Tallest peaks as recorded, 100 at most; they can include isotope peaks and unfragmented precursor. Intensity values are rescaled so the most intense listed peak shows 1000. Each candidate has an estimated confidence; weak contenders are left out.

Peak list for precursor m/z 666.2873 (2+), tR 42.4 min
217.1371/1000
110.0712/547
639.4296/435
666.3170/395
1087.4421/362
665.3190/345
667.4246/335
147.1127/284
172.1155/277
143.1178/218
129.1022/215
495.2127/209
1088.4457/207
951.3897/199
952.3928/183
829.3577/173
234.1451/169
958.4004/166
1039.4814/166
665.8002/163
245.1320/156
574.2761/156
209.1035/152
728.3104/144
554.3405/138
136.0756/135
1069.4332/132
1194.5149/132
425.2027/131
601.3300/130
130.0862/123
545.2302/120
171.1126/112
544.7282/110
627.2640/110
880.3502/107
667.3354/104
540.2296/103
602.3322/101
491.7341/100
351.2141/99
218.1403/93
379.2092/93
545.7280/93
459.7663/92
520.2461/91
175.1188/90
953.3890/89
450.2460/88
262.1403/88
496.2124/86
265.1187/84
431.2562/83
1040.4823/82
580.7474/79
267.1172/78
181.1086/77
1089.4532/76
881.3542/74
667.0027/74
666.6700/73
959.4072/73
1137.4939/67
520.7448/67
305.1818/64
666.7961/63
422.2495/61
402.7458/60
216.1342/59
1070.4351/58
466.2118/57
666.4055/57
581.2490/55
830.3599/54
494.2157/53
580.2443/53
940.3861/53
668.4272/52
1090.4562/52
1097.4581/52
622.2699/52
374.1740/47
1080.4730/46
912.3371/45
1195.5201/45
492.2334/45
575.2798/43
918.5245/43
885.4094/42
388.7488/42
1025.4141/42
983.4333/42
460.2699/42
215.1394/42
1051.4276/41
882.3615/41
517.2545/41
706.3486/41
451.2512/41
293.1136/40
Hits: {"MIEETTSDYDK": "99%"}
Molecular formula: C55H86N12O24S
Calculated mass: 1330.5599 Da
Matched intensity: 33%
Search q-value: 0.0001
Organism: Dehalobacter restrictus
Neutral mass: 1330.560 Da
Explained peaks: a2+ = 217.1371; y9+ = 1087.4421; y1+ = 147.1127; y1-H2O+ = 129.1022; y9+ M+1 = 1088.4457; y7+ = 829.3577; y8+ = 958.4004; b2+ = 245.1320; y6+ = 728.3104; immonium Y = 136.0756; y9-H2O+ = 1069.4332; y3+ = 425.2027; y1-NH3+ = 130.0862; y5+ = 627.2640; y4+ = 540.2296; a2+ M+1 = 218.1403; y2+ = 262.1403; y9+ M+2 = 1089.4532; y8+ M+1 = 959.4072; y9-H2O+ M+1 = 1070.4351; y7+ M+1 = 830.3599; y8-H2O+ = 940.3861; y9+ M+3 = 1090.4562; b3+ = 374.1740

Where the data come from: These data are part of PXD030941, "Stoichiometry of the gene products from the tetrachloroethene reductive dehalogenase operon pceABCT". The sample was obtained from Dehalobacter restrictus. Proteins were digested with trypsin. The instrument was Orbitrap Exploris 480, and the fragmentation method was HCD.